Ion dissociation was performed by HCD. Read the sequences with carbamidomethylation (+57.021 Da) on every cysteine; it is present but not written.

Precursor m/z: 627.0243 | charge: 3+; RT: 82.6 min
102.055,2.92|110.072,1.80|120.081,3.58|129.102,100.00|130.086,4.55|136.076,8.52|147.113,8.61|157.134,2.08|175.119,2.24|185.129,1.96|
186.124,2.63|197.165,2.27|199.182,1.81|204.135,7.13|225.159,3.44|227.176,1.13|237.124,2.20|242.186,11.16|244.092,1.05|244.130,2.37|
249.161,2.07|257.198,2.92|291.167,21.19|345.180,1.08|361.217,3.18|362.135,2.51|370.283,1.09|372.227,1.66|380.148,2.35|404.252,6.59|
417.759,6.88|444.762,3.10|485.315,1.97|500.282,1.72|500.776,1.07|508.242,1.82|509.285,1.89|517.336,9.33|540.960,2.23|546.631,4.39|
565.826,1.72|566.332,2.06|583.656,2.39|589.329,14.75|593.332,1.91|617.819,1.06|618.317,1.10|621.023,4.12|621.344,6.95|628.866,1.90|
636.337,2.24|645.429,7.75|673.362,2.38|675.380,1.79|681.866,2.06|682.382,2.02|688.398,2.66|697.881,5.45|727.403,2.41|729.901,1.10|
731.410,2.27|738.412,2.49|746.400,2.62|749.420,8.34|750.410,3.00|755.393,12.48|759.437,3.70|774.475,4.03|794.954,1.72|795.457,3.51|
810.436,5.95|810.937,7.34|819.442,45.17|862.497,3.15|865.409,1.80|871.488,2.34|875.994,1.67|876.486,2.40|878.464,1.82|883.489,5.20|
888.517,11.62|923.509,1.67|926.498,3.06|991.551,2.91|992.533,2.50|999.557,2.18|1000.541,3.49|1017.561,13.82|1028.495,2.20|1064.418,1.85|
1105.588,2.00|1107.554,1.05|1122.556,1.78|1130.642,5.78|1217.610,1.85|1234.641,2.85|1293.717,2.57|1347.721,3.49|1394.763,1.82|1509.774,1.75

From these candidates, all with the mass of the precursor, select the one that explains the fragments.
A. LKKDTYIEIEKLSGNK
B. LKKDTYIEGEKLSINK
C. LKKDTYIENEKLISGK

Final answer: C, LKKDTYIENEKLISGK.

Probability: 99%
Annotated peaks: 147.113 = y(1) +K | 204.135 = y(2) +G | 291.167 = y(3) +S | 404.252 = y(4) +I | 517.336 = y(5) +L | 645.429 = y(6) +K | 774.475 = y(7) +E | 888.517 = y(8) +N | 444.762 = y(8)++ | 1017.561 = y(9) +E | 509.285 = y(9)++ | 1130.642 = y(10) +I | 565.826 = y(10)++ | 1293.717 = y(11) +Y | 1394.763 = y(12) +T | 697.881 = y(12)++ | 1509.774 = y(13) +D | 755.393 = y(13)++ | 819.442 = y(14)++ +K | 546.631 = y(14)+++ | 883.489 = y(15)++ +K | 589.329 = y(15)+++ | 242.186 = b(2) +LK | 370.283 = b(3) +K | 485.315 = b(4) +D | 749.420 = b(6) +TY | 862.497 = b(7) +I | 991.551 = b(8) +E | 1105.588 = b(9) +N | 1234.641 = b(10) +E | 617.819 = b(10)++ | 681.866 = b(11)++ +K | 738.412 = b(12)++ +L | 794.954 = b(13)++ +I | 129.102 = y(1)-H2O | 130.086 = y(1)-NH3 | 186.124 = y(2)-H2O | 871.488 = y(8)-NH3 | 999.557 = y(9)-H2O | 1000.541 = y(9)-NH3 | 500.282 = y(9)-H2O++ | 500.776 = y(9)-NH3++ | 746.400 = y(13)-H2O++ | 810.436 = y(14)-H2O++ | 810.937 = y(14)-NH3++ | 225.159 = b(2)-NH3 | 731.410 = b(6)-H2O | 1217.610 = b(10)-NH3 | 673.362 = b(11)-NH3++ | 729.901 = b(12)-NH3++ | 621.023 = parent-H2O+++ | 621.344 = parent-NH3+++ | 199.182 = internal LI-CO | 227.176 = internal LI | 244.092 = internal EN | 244.130 = internal KD | 257.198 = internal KK | 345.180 = internal KDT | 362.135 = internal DTY-H2O | 372.227 = internal KKD | 380.148 = internal DTY | 508.242 = internal KDTY | 102.055 = imm E | 136.076 = imm Y | 566.332 = y(10)++ isotope | 618.317 = b(10)++ isotope